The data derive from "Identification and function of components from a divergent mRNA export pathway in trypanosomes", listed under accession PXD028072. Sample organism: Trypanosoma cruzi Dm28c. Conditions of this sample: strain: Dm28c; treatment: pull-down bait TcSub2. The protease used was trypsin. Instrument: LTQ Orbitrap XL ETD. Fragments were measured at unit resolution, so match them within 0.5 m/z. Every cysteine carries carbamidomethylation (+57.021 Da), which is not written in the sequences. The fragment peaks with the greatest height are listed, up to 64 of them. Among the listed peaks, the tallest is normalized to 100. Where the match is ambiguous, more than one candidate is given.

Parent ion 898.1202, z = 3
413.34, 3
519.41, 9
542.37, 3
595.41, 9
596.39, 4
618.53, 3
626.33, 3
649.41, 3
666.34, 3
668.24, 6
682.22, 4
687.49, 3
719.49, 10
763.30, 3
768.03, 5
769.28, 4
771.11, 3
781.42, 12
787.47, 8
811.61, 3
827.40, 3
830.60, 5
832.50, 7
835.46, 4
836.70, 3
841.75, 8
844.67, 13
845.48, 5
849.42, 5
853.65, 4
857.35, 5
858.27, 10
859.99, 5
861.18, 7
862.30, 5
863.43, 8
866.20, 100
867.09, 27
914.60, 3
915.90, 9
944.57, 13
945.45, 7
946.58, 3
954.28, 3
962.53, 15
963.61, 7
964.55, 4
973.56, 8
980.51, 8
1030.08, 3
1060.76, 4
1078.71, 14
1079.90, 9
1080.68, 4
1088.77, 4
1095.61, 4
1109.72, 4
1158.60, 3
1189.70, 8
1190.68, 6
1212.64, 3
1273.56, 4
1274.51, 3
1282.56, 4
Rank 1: YSVAIDDVVPVTDEPEMLTVMQLK - very high, 99%
PTMs: none | Theoretical neutral mass: 2691.3387 Da | Cleavages seen: 9 of 23 | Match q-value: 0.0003 | Organism: Trypanosoma cruzi | Observed mass: 2691.339 Da | Order not fixed by the main ion series: Y1-D6, D7-V8, P10-V11, T12-E14, P15-M17, M21-K24
Assignments: 866.20 = y15++, 962.53 = b9, 1078.71 = b20-H2O++, 944.57 = b9-H2O, 719.49 = y6, 595.41 = y10++, 915.90 = y16++, 519.41 = y4, 1189.70 = y10, 863.43 = b8, 832.50 = y7, 945.45 = b9-H2O isotope, 1190.68 = y10 isotope, 768.03 = y13++, 1158.60 = b11, 649.41 = b6, 618.53 = y5